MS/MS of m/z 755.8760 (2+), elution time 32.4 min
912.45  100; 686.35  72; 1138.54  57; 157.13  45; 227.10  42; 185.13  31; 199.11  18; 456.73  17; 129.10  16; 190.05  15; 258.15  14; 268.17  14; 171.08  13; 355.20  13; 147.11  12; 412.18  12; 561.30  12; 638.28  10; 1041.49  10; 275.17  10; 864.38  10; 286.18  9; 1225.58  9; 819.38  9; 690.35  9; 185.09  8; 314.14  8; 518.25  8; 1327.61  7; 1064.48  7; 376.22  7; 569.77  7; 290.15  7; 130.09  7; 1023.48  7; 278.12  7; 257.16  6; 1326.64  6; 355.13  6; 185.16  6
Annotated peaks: 147.11 (y1), 275.17 (y2), 518.25 (y5), 686.35 (y7), 912.45 (y9), 456.73 (y9++), 1041.49 (y10), 1138.54 (y11), 569.77 (y11++), 1225.58 (y12), 1326.64 (y13), 185.13 (b2), 286.18 (b3), 129.10 (y1-H2O), 130.09 (y1-NH3), 257.16 (y2-H2O), 258.15 (y2-NH3), 1023.48 (y10-H2O), 268.17 (b3-H2O), 355.20 (b4-H2O), 157.13 (a2), 185.09 (SP internal), 199.11 (PE-CO internal), 227.10 (PE internal), 314.14 (SPE internal), 412.18 (PAGAD internal)
Candidate peptides: {"AITSPEPEPAGADQK": 0.99}
Formula: C64H103N17O25 | Calculated mass: 1509.7311 Da | Explained intensity: 82% | Bond coverage: 9 of 14 | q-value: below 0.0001 | Species: Zalophus californianus | Observed mass: 1509.737 Da | Order not fixed by the main ion series: A1-I2, P7-E8, P9-A10, G11-D13

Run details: Material from Zalophus californianus was analysed. Digest: trypsin. Instrument = Orbitrap Fusion Lumos.